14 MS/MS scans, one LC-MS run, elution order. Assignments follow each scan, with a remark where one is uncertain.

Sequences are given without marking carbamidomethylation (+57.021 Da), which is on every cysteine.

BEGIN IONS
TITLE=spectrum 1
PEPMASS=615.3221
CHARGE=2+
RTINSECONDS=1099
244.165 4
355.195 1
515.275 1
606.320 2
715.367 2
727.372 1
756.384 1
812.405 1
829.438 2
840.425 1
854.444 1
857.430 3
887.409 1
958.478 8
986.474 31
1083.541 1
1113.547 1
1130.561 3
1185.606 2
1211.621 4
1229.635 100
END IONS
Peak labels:
244.17 → y2
355.20 → y3-H2O
515.28 → b4
606.32 → prec-H2O²⁺
715.37 → y7
756.38 → b7
829.44 → a8
854.44 → y8-NH3
857.43 → b8
958.48 → a9
986.47 → b9
1083.54 → b10
1113.55 → y10-NH3
1130.56 → y10
1229.64 → prec
Proposed sequence: VCVRPSGTEPK
Assignment confidence: secure, 99%

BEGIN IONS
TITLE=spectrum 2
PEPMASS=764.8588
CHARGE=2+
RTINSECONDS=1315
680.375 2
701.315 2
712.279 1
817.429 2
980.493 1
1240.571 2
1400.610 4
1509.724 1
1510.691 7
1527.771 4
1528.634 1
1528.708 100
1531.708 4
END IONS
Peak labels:
680.38 → y5
712.28 → b5
817.43 → y6
980.49 → y7
1240.57 → y9
1400.61 → y10
1528.71 → prec
Proposed sequence: KCMEYHTQYLR
Assignment confidence: probable, 90%

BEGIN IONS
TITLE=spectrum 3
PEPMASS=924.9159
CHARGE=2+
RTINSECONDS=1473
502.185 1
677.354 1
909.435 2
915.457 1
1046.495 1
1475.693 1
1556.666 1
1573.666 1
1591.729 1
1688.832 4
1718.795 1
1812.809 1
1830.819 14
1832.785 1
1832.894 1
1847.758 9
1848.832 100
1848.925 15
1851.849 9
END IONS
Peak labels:
502.19 → b4
677.35 → y6
909.44 → y8
1046.50 → y9
1556.67 → b14-H2O
1591.73 → y14
1848.83 → prec
Proposed sequence: EQDETSIHTMSSEVQK
Assignment confidence: probable, 90%

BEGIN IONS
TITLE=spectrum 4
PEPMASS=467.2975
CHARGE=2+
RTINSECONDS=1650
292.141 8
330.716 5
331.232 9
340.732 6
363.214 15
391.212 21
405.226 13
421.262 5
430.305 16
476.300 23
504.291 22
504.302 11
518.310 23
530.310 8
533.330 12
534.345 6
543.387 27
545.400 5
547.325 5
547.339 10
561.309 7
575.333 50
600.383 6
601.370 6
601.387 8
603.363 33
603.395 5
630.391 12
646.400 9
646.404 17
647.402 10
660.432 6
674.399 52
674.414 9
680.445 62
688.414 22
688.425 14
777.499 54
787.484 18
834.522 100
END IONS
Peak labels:
292.14 → GPH internal
331.23 → y3
363.21 → a4
391.21 → b4
405.23 → GPHI internal
430.31 → y4
476.30 → a5
504.29 → b5
518.31 → PHIVA internal
543.39 → y5
603.36 → b6
646.40 → a7
647.40 → a7 isotope
674.40 → b7
680.45 → y6
777.50 → y7
787.48 → b8
834.52 → y8
Proposed sequence: VGPHIVALK
Assignment confidence: secure, 99%

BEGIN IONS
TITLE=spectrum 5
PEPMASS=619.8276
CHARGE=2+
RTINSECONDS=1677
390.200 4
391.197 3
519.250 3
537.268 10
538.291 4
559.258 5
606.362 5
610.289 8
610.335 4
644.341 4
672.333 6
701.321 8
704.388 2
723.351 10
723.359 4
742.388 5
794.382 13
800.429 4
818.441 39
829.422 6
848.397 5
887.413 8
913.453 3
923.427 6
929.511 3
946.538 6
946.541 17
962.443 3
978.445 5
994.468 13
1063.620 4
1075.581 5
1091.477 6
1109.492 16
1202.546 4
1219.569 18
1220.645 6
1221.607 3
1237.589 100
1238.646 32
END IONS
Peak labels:
538.29 → y9²⁺
606.36 → y5
800.43 → y7-H2O
818.44 → y7
929.51 → y8-NH3
946.54 → y8
1075.58 → y9
1238.65 → prec
Proposed sequence: YEKPDFQAIK
Assignment confidence: probable, 90%
Probable second peptide in the scan: KDAEAWFNEK/2 at m/z 619.30, with y3 390.20, y4 537.27, y5 723.35, y6 794.38, b7 848.40, y7 923.43, b8 962.44, y8 994.47, b9 1091.48, y9 1109.49

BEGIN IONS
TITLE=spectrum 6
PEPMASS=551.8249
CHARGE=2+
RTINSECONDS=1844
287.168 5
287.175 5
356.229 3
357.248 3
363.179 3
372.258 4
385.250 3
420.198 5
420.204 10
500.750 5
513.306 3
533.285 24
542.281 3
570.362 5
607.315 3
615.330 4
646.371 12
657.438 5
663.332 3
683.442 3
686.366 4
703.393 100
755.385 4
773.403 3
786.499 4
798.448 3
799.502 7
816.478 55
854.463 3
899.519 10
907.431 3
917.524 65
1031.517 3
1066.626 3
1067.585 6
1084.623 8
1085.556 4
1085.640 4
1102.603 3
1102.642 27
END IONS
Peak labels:
287.17 → b3
363.18 → y3
420.20 → y4
533.29 → y5
570.36 → b6
646.37 → y6
683.44 → b7
686.37 → y7-NH3
703.39 → y7
816.48 → y8
899.52 → y9-H2O
917.52 → y9
1102.64 → prec
Proposed sequence: GKTIGIIGMGR
Assignment confidence: secure, 99%

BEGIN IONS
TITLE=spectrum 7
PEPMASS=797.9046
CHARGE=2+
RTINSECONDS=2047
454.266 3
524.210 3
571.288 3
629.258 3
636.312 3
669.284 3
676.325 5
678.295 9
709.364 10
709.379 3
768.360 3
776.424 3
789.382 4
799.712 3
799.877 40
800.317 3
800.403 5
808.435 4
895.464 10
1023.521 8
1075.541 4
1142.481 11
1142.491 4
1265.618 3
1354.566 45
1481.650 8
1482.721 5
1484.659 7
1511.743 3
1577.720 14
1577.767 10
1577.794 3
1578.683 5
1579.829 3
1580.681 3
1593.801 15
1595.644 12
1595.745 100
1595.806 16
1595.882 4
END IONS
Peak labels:
709.36 → y6
789.38 → prec-NH3²⁺
808.44 → y7
895.46 → y8
1023.52 → y9
Proposed sequence: VETELQSVSYQVGR
Assignment confidence: probable, 90%

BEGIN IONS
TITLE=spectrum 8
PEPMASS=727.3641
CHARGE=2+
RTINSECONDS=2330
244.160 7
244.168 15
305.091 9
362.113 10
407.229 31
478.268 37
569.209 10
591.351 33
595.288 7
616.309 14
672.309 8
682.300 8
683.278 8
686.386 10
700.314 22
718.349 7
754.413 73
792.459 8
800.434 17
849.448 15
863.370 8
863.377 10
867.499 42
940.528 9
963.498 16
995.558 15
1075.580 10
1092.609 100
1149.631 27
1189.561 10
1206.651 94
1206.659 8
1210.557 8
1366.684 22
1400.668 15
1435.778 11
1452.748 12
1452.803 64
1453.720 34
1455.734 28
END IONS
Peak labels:
244.17 → y2
305.09 → b3
362.11 → b4
407.23 → y3
478.27 → y4
569.21 → b6-H2O
591.35 → y5
682.30 → b7-H2O
683.28 → b7-NH3
686.39 → PQLYIA internal
700.31 → b7
718.35 → prec-H2O²⁺
754.41 → y6
863.37 → b8
867.50 → y7
995.56 → y8
1075.58 → y9-NH3
1092.61 → y9
1149.63 → y10
1206.65 → y11
1210.56 → b11
1366.68 → y12
1453.72 → prec
Proposed sequence: SCGGPQLYIAYPK
Assignment confidence: secure, 99%

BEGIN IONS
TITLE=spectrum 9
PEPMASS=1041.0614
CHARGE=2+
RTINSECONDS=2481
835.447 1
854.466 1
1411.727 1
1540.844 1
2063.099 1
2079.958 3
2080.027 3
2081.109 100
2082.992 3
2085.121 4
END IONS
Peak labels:
854.47 → y8
1411.73 → y13
2081.11 → prec
Proposed sequence: IIADEKTDEVLGMHIIGAR
Assignment confidence: uncertain, 60%
Not ruled out: anything else (uncertain, 40%)

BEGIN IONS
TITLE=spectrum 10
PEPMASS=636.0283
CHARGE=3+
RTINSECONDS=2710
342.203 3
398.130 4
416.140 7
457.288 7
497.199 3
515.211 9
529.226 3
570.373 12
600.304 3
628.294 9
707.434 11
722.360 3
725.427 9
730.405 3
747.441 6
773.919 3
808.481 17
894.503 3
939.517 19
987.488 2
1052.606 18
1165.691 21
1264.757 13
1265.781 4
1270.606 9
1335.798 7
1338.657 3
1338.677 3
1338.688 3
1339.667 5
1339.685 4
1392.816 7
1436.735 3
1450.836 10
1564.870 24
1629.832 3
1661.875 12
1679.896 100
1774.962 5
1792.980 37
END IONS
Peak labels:
342.20 → b3
457.29 → y4
570.37 → y5
707.43 → y6
725.43 → y14²⁺
808.48 → y7
939.52 → y8
1052.61 → y9
1165.69 → y10
1264.76 → y11
1335.80 → y12
1392.82 → y13
1564.87 → y15
1661.88 → y16-H2O
1679.90 → y16
1774.96 → y17-H2O
1792.98 → y17
Proposed sequence: ILDDGGAVILMTHLGRPK
Assignment confidence: secure, 99%

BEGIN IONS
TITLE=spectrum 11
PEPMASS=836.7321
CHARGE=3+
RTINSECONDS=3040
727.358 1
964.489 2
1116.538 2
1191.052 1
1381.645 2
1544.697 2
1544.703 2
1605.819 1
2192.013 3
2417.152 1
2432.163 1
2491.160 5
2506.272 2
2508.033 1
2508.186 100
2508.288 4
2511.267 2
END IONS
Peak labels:
964.49 → y8
1381.65 → b11
1544.70 → b12
2508.19 → prec
Proposed sequence: KWDEETDIINHYFAQISENR
Assignment confidence: uncertain, 60%
Not ruled out: anything else (uncertain, 40%)

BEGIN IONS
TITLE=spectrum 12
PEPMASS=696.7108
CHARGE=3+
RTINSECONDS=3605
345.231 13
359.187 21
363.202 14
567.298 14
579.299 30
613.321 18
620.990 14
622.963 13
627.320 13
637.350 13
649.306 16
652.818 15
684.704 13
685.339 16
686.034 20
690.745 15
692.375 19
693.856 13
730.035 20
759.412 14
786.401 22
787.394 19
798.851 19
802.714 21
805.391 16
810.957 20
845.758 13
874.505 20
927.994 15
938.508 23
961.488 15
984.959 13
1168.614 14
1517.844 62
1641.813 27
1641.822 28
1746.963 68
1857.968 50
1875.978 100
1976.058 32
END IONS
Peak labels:
579.30 → y5
692.38 → y6
759.41 → y14²⁺
810.96 → b16-NH3²⁺
938.51 → y17²⁺
1517.84 → y14
1746.96 → y16
1857.97 → y17-H2O
1875.98 → y17
Proposed sequence: LVEQTGVIGEKIEIGAFER
Assignment confidence: probable, 90%

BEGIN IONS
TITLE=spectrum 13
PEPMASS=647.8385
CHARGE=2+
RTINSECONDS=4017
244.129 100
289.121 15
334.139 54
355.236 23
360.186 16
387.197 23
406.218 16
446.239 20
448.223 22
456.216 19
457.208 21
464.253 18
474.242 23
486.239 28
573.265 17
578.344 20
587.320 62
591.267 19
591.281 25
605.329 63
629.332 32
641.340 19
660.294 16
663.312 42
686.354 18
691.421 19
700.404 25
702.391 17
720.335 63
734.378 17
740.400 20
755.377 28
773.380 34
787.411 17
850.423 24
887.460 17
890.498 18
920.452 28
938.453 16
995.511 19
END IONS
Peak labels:
244.13 → b2
720.34 → y6-H2O
740.40 → b7-H2O
887.46 → b8
920.45 → y8-H2O
938.45 → y8
Proposed sequence: DKISINSEFNK
Assignment confidence: probable, 90%

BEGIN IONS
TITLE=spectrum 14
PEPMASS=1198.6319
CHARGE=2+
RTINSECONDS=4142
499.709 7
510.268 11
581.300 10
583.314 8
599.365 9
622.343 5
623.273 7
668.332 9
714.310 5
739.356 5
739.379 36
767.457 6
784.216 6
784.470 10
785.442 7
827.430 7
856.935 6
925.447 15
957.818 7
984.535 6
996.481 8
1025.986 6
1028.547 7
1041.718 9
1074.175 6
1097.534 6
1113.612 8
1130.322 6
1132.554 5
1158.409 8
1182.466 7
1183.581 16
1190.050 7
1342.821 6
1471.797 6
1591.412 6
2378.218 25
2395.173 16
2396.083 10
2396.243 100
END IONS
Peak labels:
510.27 → y4
581.30 → y5
668.33 → y6
739.38 → y7
784.47 → b8
925.45 → y8
996.48 → y9
1097.53 → y10
1113.61 → b11
1471.80 → b15
2396.24 → prec
Proposed sequence: IINSGLSVSELVSTAWASASTFR
Assignment confidence: probable, 90%

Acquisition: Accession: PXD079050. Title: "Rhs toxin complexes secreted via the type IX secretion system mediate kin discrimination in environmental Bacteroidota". The sample is from Chryseobacterium nematophagum. The study asks how Rhs toxin complexes (RtnA, RtnB, RtnC) of Chryseobacterium nematophagum are secreted and whether secretion depends on the type IX secretion system. Culture supernatant proteins (secretomes) from wild type and a T9SS mutant were compared by label-free proteomics, three replicates each. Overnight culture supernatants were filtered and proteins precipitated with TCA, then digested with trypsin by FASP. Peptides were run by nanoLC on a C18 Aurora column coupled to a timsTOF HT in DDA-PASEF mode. Sample conditions: material: culture supernatant (secreted proteins); time: overnight culture; extract: TCA precipitation. Cleaved with trypsin. Tandem mass spectra were obtained on timsTOF HT.